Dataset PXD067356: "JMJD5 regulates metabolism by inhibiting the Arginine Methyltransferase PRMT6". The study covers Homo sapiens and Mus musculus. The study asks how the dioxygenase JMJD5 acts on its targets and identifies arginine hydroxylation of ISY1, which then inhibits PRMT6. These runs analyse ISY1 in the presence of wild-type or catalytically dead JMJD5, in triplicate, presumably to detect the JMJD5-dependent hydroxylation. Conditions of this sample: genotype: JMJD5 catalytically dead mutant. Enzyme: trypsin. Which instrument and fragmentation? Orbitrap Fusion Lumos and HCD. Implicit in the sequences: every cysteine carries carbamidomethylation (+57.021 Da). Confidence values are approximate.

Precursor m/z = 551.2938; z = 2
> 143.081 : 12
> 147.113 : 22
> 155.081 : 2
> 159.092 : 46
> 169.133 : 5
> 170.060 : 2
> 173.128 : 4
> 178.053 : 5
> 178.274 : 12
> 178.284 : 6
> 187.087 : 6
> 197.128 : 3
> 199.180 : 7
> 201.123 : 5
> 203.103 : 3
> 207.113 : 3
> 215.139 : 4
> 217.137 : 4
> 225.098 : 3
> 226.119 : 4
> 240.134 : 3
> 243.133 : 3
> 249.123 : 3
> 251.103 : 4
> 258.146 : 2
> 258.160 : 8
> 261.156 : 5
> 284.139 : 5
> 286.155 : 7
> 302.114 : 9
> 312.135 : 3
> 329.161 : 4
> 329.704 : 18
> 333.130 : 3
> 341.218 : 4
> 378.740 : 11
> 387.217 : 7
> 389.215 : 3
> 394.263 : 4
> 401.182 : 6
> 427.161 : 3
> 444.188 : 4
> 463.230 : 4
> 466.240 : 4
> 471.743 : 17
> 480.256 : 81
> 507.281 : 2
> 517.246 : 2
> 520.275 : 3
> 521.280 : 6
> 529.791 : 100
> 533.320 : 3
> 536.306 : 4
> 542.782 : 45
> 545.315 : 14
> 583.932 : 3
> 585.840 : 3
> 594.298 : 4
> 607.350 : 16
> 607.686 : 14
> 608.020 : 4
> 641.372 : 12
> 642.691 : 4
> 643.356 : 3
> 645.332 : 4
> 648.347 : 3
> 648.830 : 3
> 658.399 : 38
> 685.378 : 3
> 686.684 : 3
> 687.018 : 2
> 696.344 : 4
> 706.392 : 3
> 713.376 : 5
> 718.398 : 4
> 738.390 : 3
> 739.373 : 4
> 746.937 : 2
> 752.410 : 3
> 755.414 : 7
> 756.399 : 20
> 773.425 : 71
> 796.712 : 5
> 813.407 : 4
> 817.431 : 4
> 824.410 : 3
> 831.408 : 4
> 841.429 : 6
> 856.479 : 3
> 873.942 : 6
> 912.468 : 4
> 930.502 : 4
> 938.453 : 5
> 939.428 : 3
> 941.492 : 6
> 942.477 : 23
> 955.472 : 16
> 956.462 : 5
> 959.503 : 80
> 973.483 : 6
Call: [Carbamyl]-VWDLRQNK (moderate, 75%)
Ions assigned: b1 143.08, y1 147.11, W immonium 159.09, y2 261.16, int WD 302.11, b2 329.16, y5++ 329.70, y6++ 387.22, y3 389.22, b3 444.19, y7-NH3++ 471.74, y7++ 480.26, prec-NH3++ 542.78, y4 545.32, y5-NH3 641.37, y5 658.40, a5 685.38, b5-NH3 696.34, b5 713.38, y6-H2O 755.41, y6-NH3 756.40, y6 773.43, b6-NH3 824.41, b6 841.43, b7-NH3 938.45, y7-H2O 941.49, y7-NH3 942.48, b7 955.47, y7 959.50